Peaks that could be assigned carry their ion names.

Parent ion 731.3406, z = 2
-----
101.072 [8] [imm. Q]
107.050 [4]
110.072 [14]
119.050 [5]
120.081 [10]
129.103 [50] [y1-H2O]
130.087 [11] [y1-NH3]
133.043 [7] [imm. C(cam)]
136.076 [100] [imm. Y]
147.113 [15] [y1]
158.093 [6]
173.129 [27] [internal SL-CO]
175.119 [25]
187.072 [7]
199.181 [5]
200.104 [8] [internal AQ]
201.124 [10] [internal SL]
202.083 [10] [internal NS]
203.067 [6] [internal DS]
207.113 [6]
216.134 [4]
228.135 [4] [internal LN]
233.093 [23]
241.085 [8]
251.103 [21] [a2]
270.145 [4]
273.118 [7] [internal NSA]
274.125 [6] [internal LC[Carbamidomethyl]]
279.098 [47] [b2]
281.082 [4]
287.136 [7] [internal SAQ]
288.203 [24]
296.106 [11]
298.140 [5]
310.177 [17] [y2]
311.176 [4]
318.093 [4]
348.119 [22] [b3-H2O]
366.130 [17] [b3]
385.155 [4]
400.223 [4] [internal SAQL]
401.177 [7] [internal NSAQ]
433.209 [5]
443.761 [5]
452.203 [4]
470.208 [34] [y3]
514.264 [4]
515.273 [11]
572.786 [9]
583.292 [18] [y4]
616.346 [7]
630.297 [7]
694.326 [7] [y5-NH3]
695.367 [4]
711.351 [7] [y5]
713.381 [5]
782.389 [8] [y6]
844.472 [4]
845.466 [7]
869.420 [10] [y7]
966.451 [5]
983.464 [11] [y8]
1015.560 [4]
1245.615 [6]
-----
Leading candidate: YDSLNSAQLC[Carbamidomethyl]YK, secure
Formula: C63H96N16O22S
Calculated monoisotopic mass: 1460.6606 Da
Mass error: +4.1 ppm
Share of listed intensity explained: 66%
Cleavages seen: 10 of 11
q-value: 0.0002

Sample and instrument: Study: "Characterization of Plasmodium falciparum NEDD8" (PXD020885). The biological material was derived from Saccharomyces cerevisiae. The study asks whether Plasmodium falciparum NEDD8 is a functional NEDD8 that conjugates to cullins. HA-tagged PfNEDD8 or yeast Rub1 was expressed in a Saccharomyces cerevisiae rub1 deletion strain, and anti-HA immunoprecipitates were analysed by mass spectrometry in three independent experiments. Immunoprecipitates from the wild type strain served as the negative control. Recorded for this sample: strain: BY4741; material: anti-HA immunoprecipitate of cell lysate; genotype: rub1 deletion expressing HA-tagged P. falciparum NEDD8; treatment: anti-HA immunoprecipitation; medium: YPD; extract: in-gel tryptic digest. Enzyme used for proteolysis: trypsin. Measured on Q Exactive HF (HCD).